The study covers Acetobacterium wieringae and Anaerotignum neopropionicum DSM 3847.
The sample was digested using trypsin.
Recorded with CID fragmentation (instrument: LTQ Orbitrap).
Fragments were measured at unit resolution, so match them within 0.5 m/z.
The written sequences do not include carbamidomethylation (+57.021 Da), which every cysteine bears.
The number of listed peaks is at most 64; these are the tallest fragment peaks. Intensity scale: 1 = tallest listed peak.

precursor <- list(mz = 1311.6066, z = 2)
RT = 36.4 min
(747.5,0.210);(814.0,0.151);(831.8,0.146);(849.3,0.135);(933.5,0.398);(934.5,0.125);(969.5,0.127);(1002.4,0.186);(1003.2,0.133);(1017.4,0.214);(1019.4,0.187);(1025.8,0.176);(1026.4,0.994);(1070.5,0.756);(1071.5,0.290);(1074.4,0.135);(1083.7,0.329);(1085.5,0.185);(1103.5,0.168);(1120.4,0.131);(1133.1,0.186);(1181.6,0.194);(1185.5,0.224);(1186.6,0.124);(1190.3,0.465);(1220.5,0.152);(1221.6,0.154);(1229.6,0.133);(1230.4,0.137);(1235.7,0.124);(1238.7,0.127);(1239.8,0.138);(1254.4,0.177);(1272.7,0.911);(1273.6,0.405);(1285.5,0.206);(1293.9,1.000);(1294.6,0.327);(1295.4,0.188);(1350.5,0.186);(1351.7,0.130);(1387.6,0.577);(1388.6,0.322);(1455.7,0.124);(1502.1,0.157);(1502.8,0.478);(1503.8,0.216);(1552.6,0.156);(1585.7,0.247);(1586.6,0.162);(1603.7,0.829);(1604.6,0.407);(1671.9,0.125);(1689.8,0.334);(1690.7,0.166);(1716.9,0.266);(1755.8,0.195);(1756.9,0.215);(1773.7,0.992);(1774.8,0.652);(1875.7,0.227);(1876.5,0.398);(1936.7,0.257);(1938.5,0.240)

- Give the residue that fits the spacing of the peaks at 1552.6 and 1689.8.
  The separation is 137.2, consistent with histidine (H) at residue mass 137.1.

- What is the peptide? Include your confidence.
  #1 SGVNVDNYGLTDDSDHWSLEVTAK (0.99)

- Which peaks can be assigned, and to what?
  1026.4 y18²⁺, 1773.7 y16, 1272.7 y11, 1603.7 y14, 1070.5 y9, 1774.8 y16 M+1, 1387.6 y12, 1502.8 y13, 1190.3 y21²⁺, 1604.6 y14 M+1, 1273.6 y11 M+1, 933.5 y8, 1689.8 b16, 1083.7 y19²⁺, 1388.6 y12 M+1, 1071.5 y9 M+1, 1716.9 y15, 1936.7 y17, 1585.7 y14-H2O, 1875.7 b17, 1185.5 y10, 1503.8 y13 M+1, 1756.9 y16-H2O M+1, 747.5 y7, 1755.8 y16-H2O, 1019.4 b10, 1133.1 y20²⁺, 1002.4 b10-NH3, 1350.5 b13, 1103.5 b11-NH3, 1690.7 b16 M+1, 1586.6 y14-H2O M+1, 1552.6 b15, 1239.8 y22²⁺, 849.3 b8, 1003.2 b10-NH3 M+1, 1120.4 b11, 1351.7 b13 M+1, 1238.7 b23²⁺, 934.5 y8 M+1, 1186.6 y10 M+1, 1235.7 b12

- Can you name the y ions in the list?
  y7, y8, y9, y10, y11, y12, y13, y14, y15, y16, y17, y18, y19, y20, y21 and y22.

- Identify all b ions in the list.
  b8, b10, b11, b12, b13, b15, b16, b17 and b23.

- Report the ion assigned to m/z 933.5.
  The signal at m/z 933.5 is annotated y8: the last 8 residues (WSLEVTAK), charge 1+.

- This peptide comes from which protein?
  Copper amine oxidase-like N-terminal domain-containing protein (CLNEO_01590, A0A136WHZ4, Anaerotignum neopropionicum), residues 361 to 384.